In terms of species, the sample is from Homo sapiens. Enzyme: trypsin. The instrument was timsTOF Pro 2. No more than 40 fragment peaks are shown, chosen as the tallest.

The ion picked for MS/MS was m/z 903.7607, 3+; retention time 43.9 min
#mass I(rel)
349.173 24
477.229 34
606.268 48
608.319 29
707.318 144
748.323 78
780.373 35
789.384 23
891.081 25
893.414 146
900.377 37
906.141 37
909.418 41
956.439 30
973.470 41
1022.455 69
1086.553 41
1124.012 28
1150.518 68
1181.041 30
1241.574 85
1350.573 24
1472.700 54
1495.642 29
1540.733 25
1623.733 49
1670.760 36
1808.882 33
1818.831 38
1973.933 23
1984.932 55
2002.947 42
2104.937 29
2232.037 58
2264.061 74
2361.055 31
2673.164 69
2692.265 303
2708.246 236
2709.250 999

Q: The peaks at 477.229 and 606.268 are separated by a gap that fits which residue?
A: Observed difference: 129.039. Matching residue: glutamate (E). Residue mass: 129.043.

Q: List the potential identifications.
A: VQW[+31.9898]KVDNALQSGNSQESVTEQDSK (good, 85%)

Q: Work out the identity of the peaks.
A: 349.173 [y(3)] | 477.229 [y(4)] | 606.268 [y(5)] | 707.318 [y(6)] | 893.414 [y(8)] | 1022.455 [y(9)] | 1150.518 [y(10)] | 1495.642 [y(14)] | 748.323 [y(14)^2+] | 1623.733 [y(15)] | 2264.061 [y(21)] | 1241.574 [y(22)^2+] | 973.470 [b(8)] | 1086.553 [b(9)] | 1472.700 [b(13)] | 780.373 [b(14)^2+] | 2002.947 [b(18)] | 2361.055 [b(21)] | 1181.041 [b(21)^2+] | 1124.012 [y(21)-NH3^2+] | 956.439 [b(8)-NH3] | 1670.760 [b(15)-NH3] | 1984.932 [b(18)-H2O] | 2709.250 [precursor]

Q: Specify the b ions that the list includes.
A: b8, b9, b13, b14, b18 and b21.